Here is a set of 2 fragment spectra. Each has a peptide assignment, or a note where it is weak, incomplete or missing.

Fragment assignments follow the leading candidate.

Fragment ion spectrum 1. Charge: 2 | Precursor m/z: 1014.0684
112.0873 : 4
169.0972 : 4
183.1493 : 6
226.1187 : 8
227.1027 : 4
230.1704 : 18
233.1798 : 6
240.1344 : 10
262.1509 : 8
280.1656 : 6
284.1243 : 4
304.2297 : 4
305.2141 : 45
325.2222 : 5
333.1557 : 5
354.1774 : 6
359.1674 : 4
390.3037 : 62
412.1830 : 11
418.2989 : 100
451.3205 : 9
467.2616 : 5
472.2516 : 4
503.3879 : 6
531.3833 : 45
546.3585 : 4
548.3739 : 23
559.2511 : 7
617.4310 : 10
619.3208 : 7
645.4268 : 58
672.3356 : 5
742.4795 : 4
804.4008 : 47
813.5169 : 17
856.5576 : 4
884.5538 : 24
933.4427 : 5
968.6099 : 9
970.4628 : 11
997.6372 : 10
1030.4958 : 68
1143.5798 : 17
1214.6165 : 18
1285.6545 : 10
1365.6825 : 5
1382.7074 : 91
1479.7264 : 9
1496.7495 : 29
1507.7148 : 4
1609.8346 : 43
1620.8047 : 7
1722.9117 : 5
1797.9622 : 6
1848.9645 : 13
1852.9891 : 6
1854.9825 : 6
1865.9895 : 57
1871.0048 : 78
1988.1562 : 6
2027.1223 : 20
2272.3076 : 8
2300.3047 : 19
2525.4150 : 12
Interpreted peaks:
* 112.0873 = immonium R-NH3
* 169.0972 = internal PA
* 227.1027 = internal PE
* 240.1344 = internal PAA
* 262.1509 = y2
* 284.1243 = internal PEG
* 305.2141 = whole tag
* 333.1557 = internal GQF
* 354.1774 = internal NPAA
* 359.1674 = y3
* 390.3037 = a1
* 412.1830 = internal PEGQ
* 418.2989 = b1
* 472.2516 = y4
* 503.3879 = a2
* 531.3833 = b2
* 559.2511 = internal PEGQF
* 617.4310 = a3
* 619.3208 = y5
* 645.4268 = b3
* 672.3356 = internal PEGQFI
* 742.4795 = b4
* 804.4008 = y7
* 813.5169 = b5
* 856.5576 = a6
* 884.5538 = b6
* 933.4427 = y8
* 997.6372 = b7
* 1030.4958 = y9
* 1143.5798 = y10
* 1214.6165 = y11
* 1285.6545 = y12
* 1365.6825 = y13-NH3
* 1382.7074 = y13
* 1479.7264 = y14-NH3
* 1496.7495 = y14
* 1609.8346 = y15
* 2027.1223 = precursor
First choice: (tmtpro)-ILNPAAIPEGQFID(-h2o)SR (confidence 0.85) or other (confidence 0.15)
Modifications: a TMTpro tag on the N-terminus and dehydration on D14
Elemental formula: C86[13C]7H148N22[15N]2O26
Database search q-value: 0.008

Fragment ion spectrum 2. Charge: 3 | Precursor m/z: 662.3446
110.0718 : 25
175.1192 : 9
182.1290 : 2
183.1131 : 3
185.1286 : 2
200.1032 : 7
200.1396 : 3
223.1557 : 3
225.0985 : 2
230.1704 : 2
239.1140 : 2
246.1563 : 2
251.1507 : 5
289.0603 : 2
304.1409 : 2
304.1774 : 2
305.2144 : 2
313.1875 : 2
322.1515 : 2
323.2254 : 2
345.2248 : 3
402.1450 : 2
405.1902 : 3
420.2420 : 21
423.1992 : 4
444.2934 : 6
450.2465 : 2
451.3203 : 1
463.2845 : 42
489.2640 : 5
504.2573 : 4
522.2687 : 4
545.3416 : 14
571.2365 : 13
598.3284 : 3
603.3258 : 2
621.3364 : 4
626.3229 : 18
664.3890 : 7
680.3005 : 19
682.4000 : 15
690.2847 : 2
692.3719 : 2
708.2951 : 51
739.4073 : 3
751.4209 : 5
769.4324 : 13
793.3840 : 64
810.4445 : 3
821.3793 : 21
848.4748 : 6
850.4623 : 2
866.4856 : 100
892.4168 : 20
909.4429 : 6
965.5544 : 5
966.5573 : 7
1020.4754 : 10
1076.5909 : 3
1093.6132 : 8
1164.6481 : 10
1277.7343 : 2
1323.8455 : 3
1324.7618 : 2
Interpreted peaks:
* 110.0718 = immonium H
* 175.1192 = y1
* 185.1286 = internal LA
* 200.1032 = internal AQ
* 223.1557 = internal HL-CO
* 225.0985 = internal SH
* 239.1140 = internal HT
* 246.1563 = y2
* 251.1507 = internal HL
* 289.0603 = internal C[+47.9847]H
* 304.1409 = internal PSH-H2O
* 305.2144 = whole tag
* 313.1875 = internal LAQ
* 322.1515 = internal PSH
* 345.2248 = y3
* 402.1450 = internal C[+47.9847]HL
* 420.2420 = b1
* 423.1992 = internal PSHT
* 444.2934 = y4
* 450.2465 = internal HLAQ
* 522.2687 = internal PSHTV
* 545.3416 = y5
* 571.2365 = b2
* 621.3364 = internal PSHTVV
* 664.3890 = y6-H2O
* 680.3005 = a3
* 682.4000 = y6
* 690.2847 = b3-H2O
* 708.2951 = b3
* 751.4209 = y7-H2O
* 769.4324 = y7
* 793.3840 = a4
* 821.3793 = b4
* 848.4748 = y8-H2O
* 866.4856 = y8
* 892.4168 = b5
* 965.5544 = y9
* 1020.4754 = b6
* 1076.5909 = y10-NH3
* 1093.6132 = y10
* 1164.6481 = y11
* 1277.7343 = y12
First choice: [+304.2071]-DC[+47.9847]HLAQVPSHTVVAR (confidence 0.40) or other (confidence 0.60)

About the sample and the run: Sample: Homo sapiens. The study seeks molecular signatures of myocardial recovery (reverse remodeling) after left ventricular assist device support in heart failure. Paired pre- and post-LVAD myocardial samples from responders and non-responders, plus non-failing control hearts, were profiled by RNA-seq and TMT proteomics and phosphoproteomics, with follow-up in rodent cardiomyocytes and engineered heart tissues. The sample was digested using trypsin. Spectrometer: Q Exactive HF-X. Where isotope peaks gave a fragment's charge, it was converted to its singly charged m/z.